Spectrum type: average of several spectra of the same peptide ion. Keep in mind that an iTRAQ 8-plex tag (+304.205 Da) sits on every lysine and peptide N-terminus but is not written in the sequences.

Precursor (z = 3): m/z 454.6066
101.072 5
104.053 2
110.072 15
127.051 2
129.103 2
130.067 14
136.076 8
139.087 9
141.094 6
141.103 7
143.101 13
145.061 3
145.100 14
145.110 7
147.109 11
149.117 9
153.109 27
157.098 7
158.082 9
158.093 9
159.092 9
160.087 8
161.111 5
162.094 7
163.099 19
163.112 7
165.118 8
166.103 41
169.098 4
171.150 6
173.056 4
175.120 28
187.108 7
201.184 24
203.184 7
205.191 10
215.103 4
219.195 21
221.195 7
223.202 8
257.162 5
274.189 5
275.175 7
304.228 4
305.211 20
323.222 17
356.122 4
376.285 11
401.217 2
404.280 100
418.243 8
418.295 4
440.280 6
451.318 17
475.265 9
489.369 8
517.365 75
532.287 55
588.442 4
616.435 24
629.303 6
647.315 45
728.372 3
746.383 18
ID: VLVVDGGGSVR [0.99]
PTMs: only the fixed ones; Formula: C52[13C]7H104N17[15N]O18; Intensity explained: 53%; Cleavages seen: 9 of 10; Source protein: Regulator of ribonuclease activity A (rraA, P0A8R0); Stretches of unproven order: G8-S9
Explained peaks: 127.051 is int. GS-H2O, 145.061 is int. GS, 158.093 is y1-NH3, 169.098 is int. SV-H2O, 173.056 is int. DG, 175.120 is y1, 187.108 is int. SV, 215.103 is int. VD, 257.162 is y2-NH3, 274.189 is y2, 305.211 is cleaved tag, 376.285 is a1, 401.217 is y4-NH3, 404.280 is b1, 418.243 is y4, 475.265 is y5, 489.369 is a2, 517.365 is b2, 532.287 is y6, 588.442 is a3, 616.435 is b3, 629.303 is y7-H2O, 647.315 is y7, 728.372 is y8-H2O, 746.383 is y8

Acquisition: The sample under study is from Escherichia coli. Fragmentation by HCD.